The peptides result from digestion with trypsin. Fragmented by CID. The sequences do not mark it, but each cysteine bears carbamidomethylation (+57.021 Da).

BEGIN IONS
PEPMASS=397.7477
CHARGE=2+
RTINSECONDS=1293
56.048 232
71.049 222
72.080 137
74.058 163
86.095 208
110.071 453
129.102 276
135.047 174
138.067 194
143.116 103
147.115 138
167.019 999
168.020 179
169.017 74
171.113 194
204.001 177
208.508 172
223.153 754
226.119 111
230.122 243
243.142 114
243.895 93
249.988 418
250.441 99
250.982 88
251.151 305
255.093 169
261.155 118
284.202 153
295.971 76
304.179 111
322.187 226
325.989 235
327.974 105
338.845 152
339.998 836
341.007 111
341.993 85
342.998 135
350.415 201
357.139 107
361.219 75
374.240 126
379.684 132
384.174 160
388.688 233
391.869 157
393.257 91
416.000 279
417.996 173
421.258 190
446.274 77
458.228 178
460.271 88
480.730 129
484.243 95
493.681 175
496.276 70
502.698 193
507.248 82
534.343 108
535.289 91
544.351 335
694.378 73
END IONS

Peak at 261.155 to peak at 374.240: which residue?
Here the gap is 113.085, a match for leucine or isoleucine (L/I) with its residue mass of 113.084.

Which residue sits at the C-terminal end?
Lysine, K.

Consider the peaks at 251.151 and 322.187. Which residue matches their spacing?
Spacing 71.036 -> alanine (A), residue mass 71.037.

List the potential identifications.
HIAVLNK (0.98)

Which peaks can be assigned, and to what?
imm(V)	72.080
imm(L/I)	86.095
imm(H)	110.071
y1-H2O	129.102
y1	147.115
a2	223.153
b2	251.151
y2	261.155
b3-H2O	304.179
b3	322.187
y3	374.240
b4	421.258
b5	534.343
y5	544.351

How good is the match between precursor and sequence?
Theoretical m/z = 397.7478, thus error = -0.2 ppm.

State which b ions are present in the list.
b2, b3, b4 and b5.